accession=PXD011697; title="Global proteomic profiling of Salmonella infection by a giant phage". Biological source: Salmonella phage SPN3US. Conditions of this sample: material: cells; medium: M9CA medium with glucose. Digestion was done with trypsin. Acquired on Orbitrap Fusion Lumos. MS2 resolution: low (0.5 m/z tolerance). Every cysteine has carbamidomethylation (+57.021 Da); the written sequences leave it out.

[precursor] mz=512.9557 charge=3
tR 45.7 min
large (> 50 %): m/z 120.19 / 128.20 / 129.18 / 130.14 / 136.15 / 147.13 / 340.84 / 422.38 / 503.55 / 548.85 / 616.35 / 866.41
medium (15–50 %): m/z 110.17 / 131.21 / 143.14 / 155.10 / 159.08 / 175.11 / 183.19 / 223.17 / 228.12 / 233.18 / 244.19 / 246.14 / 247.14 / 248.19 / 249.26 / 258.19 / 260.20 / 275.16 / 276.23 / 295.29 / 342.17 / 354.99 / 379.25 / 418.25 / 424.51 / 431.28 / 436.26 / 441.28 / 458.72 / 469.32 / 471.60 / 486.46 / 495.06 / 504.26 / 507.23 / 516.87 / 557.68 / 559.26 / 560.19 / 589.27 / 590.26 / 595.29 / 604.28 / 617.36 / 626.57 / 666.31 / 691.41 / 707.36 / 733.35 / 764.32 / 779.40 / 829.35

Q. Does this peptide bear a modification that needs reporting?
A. No, there is none to report.

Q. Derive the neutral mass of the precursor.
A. Mass (neutral) 1535.845 Da, computed as (m/z − 1.00728) × 3.

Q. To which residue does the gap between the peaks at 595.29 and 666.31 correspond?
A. They sit 71.02 apart, and that matches alanine (A) (residue mass 71.04).

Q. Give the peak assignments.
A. 120.19 F immonium | 129.18 a1 | 136.15 Y immonium | 147.13 y1 | 354.99 b7^2+ | 436.26 b8^2+ | 441.28 b4 | 471.60 y8^2+ or b9^2+ | 548.85 y10^2+ | 557.68 b11^2+ | 595.29 y5 | 666.31 y6 | 829.35 y7

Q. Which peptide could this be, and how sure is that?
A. RGVKPGLYAATFEK (almost certain, 99%)

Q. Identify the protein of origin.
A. Uncharacterized protein (SPN3US_0263, G5DF06), residues 307 to 320.

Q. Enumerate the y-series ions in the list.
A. y1, y5, y6, y7 and y10.

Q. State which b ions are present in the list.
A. b4, b7, b8 and b11.